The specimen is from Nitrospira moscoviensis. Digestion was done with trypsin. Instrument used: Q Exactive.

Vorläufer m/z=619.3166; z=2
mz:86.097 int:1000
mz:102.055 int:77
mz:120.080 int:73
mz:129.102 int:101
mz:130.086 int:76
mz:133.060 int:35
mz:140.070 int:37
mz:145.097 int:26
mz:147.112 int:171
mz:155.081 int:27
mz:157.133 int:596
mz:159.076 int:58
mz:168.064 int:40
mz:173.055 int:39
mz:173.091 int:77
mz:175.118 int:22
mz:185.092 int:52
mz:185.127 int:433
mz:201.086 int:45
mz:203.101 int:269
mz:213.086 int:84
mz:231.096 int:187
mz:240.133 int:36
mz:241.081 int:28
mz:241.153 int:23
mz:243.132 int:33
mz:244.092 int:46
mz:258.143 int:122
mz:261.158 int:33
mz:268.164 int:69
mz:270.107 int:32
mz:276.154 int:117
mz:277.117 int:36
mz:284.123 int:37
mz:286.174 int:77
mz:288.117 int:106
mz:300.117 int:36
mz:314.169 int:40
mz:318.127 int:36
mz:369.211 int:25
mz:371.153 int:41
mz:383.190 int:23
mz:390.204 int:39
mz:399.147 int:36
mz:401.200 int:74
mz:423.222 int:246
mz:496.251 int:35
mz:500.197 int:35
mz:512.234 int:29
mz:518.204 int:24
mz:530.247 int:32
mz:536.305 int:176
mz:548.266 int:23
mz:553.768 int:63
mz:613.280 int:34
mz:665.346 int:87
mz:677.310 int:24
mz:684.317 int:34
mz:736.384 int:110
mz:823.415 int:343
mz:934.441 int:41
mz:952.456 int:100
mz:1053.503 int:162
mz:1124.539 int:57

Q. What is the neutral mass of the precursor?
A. Result 1236.619 Da; calc: (m/z − 1.00728) × 2.

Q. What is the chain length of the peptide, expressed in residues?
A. The peptide is 11 residues long.

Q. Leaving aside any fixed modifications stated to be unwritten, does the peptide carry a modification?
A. Modifications to report: none.

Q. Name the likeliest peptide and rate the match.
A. {"LATESAELFEK": 0.99}

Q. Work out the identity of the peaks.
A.
imm(L/I)	86.097
imm(E)	102.055
imm(F)	120.080
y1-H2O+	129.102
y1-NH3+	130.086
internal-AT-CO	145.097
y1+	147.112
internal-AT-H2O	155.081
a2+	157.133
internal-SA	159.076
internal-AT	173.091
b2+	185.127
internal-AE	201.086
internal-TE-CO	203.101
internal-TE-H2O	213.086
internal-TE	231.096
internal-EL	243.132
y2-H2O+	258.143
internal-LF	261.158
b3-H2O+	268.164
internal-ESA-H2O	270.107
y2+	276.154
internal-FE	277.117
b3+	286.174
internal-ESA	288.117
internal-TES-H2O	300.117
internal-AEL	314.169
internal-TES	318.127
internal-SAEL	401.200
y3+	423.222
y4+	536.305
y10-H2O++	553.768
y5+	665.346
b7-H2O+	684.317
y6+	736.384
y7+	823.415
y8-H2O+	934.441
y8+	952.456
y9+	1053.503
y10+	1124.539

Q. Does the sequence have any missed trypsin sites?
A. Zero missed sites.